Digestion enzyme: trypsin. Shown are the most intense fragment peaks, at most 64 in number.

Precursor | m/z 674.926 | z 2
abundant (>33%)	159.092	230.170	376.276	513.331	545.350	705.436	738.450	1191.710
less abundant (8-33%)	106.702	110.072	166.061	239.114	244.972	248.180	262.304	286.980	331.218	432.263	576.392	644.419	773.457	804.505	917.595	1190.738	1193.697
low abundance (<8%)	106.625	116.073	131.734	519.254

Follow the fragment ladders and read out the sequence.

From precursor m/z 674.926 and charge 2+, the neutral mass comes to 1347.837 Da.

We read the y series from the C-terminus, starting from water plus a proton (19.018):
y1 376.276: +357.258 = K(+229.16)
y3 576.392: +200.116 = a gap that may be L/I + S, or T + V (this step gives no order)
y4 705.436: +129.044 = E
y5 804.505: +99.069 = V
y6 917.595: +113.090 = L/I
From the final y ion to the whole peptide (MH+): 431.25 = a gap that may be A + M, or T + T, after taking off the terminal +229.16 (this step gives no order)

b ions in order from the N-terminus, measured from a proton (1.007):
b1 331.218: +330.211 = T with the terminal +229.16
b2 432.263: +101.045 = T
b3 545.350: +113.087 = L/I
b4 644.419: +99.069 = V
b5 773.457: +129.038 = E
From: last b ion; to: whole peptide (MH+ - H2O); difference: 557.38 = an unresolved gap

So far the sequence reads (tmt)-TTLVE<200.116>K(tmt), with masses in place of the unread parts. Each L may be isoleucine.

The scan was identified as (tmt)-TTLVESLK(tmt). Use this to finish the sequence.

200.116: SL, 200.116 by calculation
Total: 1347.838 Da calculated, 1347.837 Da from the precursor.

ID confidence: 99%
Annotated peaks: 230.170: tag ion | 376.276: y1 | 545.350: b3 | 705.436: y4 | 773.457: b5 | 644.419: b4 | 804.505: y5 | 576.392: y3 | 432.263: b2 | 917.595: y6 | 331.218: b1